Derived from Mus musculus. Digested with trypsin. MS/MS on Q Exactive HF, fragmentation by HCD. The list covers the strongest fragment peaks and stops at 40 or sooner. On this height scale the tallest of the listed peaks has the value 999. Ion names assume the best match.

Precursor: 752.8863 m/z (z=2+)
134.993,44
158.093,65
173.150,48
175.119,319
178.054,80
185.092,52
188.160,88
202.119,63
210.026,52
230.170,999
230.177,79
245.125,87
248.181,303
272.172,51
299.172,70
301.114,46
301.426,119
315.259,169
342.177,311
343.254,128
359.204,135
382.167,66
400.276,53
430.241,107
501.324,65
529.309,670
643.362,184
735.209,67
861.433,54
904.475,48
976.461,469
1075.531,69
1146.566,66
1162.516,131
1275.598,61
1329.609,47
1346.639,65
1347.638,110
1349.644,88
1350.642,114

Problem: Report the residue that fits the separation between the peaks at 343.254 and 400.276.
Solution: It works out to 57.022, which fits glycine (G) (residue mass 57.021).

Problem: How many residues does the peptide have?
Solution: Residue count: 12.

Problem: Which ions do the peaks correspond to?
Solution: 175.119 -> y1 +R, 359.204 -> y3 +PS, 430.241 -> y4 +A, 1162.516 -> y11, 343.254 -> b1 +[TMT6plex]-I, 400.276 -> b2 +G, 643.362 -> b4 +EN, 861.433 -> b6 +MS, 976.461 -> b7 +D, 1075.531 -> b8 +V, 1146.566 -> b9 +A, 158.093 -> y1-NH3, 245.125 -> y2-NH3, 342.177 -> y3-NH3, 315.259 -> a1, 501.324 -> a3, 185.092 -> int(PS), 301.114 -> int(GEN), 230.170 -> tag ion

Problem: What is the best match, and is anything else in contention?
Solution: [TMT6plex]-IGENMSDVAPSR 99%

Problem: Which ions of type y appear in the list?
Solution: y1, y3, y4 and y11.